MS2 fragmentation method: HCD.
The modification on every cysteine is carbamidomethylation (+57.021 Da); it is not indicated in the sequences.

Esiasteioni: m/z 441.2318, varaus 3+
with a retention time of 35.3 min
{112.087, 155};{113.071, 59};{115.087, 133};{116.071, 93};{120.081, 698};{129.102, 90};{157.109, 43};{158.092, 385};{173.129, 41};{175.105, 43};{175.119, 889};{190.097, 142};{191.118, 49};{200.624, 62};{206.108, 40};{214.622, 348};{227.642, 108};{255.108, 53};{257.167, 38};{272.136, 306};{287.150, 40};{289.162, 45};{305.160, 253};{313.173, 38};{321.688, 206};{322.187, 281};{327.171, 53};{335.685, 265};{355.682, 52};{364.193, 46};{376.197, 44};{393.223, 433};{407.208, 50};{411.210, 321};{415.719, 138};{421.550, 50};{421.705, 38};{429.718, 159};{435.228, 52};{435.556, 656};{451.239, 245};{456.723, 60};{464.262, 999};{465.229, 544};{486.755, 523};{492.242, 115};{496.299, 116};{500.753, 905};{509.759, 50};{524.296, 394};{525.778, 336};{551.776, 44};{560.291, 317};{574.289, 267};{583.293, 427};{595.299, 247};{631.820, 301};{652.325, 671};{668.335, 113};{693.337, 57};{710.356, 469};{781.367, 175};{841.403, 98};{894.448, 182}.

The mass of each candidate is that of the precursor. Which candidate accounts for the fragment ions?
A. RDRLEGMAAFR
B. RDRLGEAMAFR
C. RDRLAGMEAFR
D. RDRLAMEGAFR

The answer is A. The matched b and y ions number 17 for A, 14 for B, 12 for C and 12 for D.

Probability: 0.99
What each peak is: 112.087 immonium R-17; 120.081 immonium F; 157.109 y1-18; 158.092 y1-17; 175.119 y1; 206.108 b3-17^2; 214.622 b3^2; 255.108 b2-17; 272.136 b2; 305.160 y2-17; 322.187 y2; 327.171 b5-17^2; 335.685 b5^2; 355.682 b6-17^2; 364.193 b6^2; 376.197 y3-17; 393.223 y3; 411.210 b3-17; 429.718 b7^2; 435.228 prec-18^3; 435.556 prec-17^3; 456.723 b8-17^2; 464.262 y4; 492.242 b9-17^2; 500.753 b9^2; 524.296 b4-17; 525.778 y9^2; 574.289 b10^2; 583.293 y10^2; 595.299 y5; 652.325 y6; 710.356 b6-17; 781.367 y7; 841.403 b7-17; 894.448 y8